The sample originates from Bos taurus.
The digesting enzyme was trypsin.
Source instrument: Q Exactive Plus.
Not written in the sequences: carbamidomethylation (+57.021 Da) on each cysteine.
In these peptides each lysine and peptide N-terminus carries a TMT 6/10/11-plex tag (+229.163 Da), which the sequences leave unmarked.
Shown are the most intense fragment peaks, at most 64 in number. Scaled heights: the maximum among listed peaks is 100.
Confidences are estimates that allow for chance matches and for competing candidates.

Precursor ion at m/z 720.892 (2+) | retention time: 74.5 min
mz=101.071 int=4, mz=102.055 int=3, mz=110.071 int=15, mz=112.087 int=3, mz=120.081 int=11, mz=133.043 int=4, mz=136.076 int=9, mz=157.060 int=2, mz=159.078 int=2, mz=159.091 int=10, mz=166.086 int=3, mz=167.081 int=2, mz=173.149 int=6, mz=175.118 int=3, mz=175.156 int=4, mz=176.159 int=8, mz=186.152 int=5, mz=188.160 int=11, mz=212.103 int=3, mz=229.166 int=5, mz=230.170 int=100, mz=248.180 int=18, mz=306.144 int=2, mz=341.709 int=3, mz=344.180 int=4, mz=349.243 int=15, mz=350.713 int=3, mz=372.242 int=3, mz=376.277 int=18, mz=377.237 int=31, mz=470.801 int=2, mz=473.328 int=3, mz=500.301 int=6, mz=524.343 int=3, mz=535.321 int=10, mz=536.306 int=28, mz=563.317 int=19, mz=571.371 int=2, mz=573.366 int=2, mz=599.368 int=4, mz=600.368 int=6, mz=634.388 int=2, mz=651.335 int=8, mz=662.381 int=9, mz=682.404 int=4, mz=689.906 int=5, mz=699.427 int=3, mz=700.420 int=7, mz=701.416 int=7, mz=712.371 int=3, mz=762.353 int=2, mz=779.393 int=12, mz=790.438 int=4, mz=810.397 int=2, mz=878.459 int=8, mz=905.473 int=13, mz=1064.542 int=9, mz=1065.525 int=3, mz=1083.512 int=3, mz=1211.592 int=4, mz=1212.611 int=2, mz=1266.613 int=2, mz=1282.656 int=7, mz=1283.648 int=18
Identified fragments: 230.170: intact tag, 377.237: b_1, 536.306: y_2, 563.317: b_2, 376.277: y_1, 349.243: a_1, 905.473: b_5, 779.393: y_4, 120.081: immonium F, 535.321: a_2, 159.091: immonium W, 1064.542: y_6, 662.381: b_3, 878.459: y_5, 651.335: y_3, 790.438: b_4, 133.043: immonium C(cam), 101.071: immonium Q, 712.371: parent-17^2, 762.353: y_4-17, 634.388: a_3
Proposed peptides:
  FWVQDCK [firm]
Matched intensity: 60% | Backbone bonds with an ion: 6 of 6 | Protein: ferroxidase (CP, A0A3Q1NJB1) | Protein positions: 352-358 | Taxon: Bos taurus | Termini: one end was not made by the enzyme